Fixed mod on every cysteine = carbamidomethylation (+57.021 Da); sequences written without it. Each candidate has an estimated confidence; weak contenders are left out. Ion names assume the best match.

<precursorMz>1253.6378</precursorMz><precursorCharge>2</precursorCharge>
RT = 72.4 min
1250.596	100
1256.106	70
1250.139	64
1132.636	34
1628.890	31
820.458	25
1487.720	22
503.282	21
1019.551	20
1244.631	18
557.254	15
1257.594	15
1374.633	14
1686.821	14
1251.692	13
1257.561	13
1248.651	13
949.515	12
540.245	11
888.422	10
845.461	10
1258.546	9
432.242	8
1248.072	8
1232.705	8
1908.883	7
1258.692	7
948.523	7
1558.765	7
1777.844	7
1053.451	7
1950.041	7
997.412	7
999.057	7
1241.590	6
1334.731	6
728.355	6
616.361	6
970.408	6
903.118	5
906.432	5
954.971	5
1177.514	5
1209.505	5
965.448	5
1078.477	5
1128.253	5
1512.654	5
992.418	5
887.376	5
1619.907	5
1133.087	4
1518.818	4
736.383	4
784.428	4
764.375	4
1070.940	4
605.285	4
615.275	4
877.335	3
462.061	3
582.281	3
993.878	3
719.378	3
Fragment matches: y4 432.242; y5 503.282; y6 616.361; y8 820.458; y9 948.523; y10 1019.551; y11 1132.636; y16 1619.907; y20 1950.041; b5 557.254; b9 887.376; b14 1374.633; b15 1487.720; b16 1558.765; b17 1686.821; b10-H2O 970.408; b13-H2O 1257.561; b13-NH3 1258.546; precursor-H2O^2 1244.631
Best candidate: [+42.0106]-TNDLAGDGTTTSVVLAQGFIAEGVK
Match confidence: 0.35
Lower-ranked matches: n/a
Observed mass: 2505.261 Da

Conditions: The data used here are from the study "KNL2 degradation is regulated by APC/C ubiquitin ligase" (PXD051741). The sample was taken from Arabidopsis thaliana. Experimental condition: extract: IgG bead affinity purification, in-gel tryptic digest. Enzyme used for proteolysis: trypsin. Acquisition instrument: maXis.